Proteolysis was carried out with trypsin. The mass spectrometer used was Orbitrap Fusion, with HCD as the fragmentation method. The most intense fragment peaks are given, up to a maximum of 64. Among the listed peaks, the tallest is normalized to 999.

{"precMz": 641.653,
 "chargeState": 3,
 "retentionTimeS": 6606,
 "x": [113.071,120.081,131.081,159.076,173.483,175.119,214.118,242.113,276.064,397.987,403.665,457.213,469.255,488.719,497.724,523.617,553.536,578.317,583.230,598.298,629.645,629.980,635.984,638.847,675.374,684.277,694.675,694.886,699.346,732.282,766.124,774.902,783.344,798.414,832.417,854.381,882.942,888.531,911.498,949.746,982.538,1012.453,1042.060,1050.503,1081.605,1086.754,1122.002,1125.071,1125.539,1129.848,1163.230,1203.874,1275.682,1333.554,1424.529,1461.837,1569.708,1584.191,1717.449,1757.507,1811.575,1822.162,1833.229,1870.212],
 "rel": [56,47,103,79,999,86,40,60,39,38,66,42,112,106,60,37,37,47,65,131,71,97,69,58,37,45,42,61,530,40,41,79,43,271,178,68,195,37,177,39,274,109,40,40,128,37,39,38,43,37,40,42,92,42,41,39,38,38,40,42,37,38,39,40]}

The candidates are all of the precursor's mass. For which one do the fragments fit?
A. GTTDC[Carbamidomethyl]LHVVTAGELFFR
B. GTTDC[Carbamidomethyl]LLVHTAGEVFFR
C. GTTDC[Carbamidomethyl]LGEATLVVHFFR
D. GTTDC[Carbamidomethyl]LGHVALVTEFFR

D, GTTDC[Carbamidomethyl]LGHVALVTEFFR. Counting the matched b and y ions gives 8 for A, 8 for B, 8 for C and 16 for D.

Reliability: 99%
Interpreted peaks: 120.081 immonium F | 131.081 a(2) | 159.076 b(2) | 175.119 y(1) | 242.113 b(3)-H2O | 276.064 int(DC[Carbamidomethyl]) | 469.255 y(3) | 497.724 b(10)-H2O^2 | 598.298 y(4) | 694.886 y(12)^2 | 699.346 y(5) | 774.902 y(13)^2 | 798.414 y(6) | 832.417 y(14)^2 | 882.942 y(15)^2 | 911.498 y(7) | 982.538 y(8) | 1012.453 b(10) | 1081.605 y(9) | 1125.539 b(11) | 1275.682 y(11)